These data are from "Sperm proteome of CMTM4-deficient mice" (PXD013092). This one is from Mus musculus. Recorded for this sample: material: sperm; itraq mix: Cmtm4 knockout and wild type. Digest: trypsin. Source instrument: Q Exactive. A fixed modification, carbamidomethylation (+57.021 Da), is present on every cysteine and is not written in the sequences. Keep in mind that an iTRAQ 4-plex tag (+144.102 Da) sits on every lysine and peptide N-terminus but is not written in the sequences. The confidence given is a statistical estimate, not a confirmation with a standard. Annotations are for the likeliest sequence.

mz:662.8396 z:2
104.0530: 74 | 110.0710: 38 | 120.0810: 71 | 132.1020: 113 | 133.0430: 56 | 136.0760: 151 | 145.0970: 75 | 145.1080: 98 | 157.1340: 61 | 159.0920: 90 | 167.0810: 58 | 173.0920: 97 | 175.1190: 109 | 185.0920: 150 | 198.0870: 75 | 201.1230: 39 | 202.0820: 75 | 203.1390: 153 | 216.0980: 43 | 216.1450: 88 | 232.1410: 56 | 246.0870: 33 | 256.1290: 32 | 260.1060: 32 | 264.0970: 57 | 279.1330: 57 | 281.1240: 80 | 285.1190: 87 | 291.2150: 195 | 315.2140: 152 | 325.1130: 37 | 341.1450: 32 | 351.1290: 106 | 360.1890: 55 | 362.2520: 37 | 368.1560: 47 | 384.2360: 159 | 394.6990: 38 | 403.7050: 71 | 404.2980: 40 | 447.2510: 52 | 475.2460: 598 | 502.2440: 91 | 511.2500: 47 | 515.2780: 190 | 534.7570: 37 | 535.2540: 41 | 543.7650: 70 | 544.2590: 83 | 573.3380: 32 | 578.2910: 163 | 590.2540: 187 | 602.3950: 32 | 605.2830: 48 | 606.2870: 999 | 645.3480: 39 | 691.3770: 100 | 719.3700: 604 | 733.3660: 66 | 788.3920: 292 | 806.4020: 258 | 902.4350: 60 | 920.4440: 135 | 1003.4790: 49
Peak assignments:
* 104.05 = immonium M
* 132.10 = y1
* 133.04 = immonium C(cam)
* 145.10 = int TA-CO
* 145.11 = tag ion
* 173.09 = int TA
* 198.09 = int NT-H2O
* 201.12 = int LS
* 202.08 = int SN
* 203.14 = y2
* 216.10 = int NT
* 216.15 = b1
* 260.11 = int VC
* 315.21 = b2
* 447.25 = a3
* 475.25 = b3
* 578.29 = a4
* 606.29 = b4
* 691.38 = a5
* 719.37 = b5
* 788.39 = b6-H2O
* 806.40 = b6
* 902.44 = b7-H2O
* 920.44 = b7
* 1003.48 = b8-H2O
Sequences that fit: {"AVCMLSNTTAI": 0.99}
PTMs: only the fixed ones | Elemental formula: C52[13C]3H97N14[15N]O18S2 | Error: -0.1 ppm | Cleavages seen: 9 of 10 | Precursor neutral mass: 1323.665 Da | Cleavage: one end was not made by the enzyme | Residues whose order the peaks leave open: none